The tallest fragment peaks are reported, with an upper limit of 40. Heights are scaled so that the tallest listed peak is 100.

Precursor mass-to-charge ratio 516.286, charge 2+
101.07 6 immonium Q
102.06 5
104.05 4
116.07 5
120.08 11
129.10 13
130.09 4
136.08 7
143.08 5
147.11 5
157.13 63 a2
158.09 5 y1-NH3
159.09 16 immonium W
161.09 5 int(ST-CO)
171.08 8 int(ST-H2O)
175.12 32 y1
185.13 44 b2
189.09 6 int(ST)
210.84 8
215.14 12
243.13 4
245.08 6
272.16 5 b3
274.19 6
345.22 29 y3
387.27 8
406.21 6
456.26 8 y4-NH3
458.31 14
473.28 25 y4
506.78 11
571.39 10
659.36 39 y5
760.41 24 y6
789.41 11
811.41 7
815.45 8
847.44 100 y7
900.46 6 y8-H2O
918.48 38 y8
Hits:
1. LASTWQGIR (0.99)
Intensity explained: 73%; Bonds covered: 7 of 8; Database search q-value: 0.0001; Order not fixed by the main ion series: G7-I8

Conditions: The peptides come from proteins digested with trypsin. MS used: Q Exactive HF.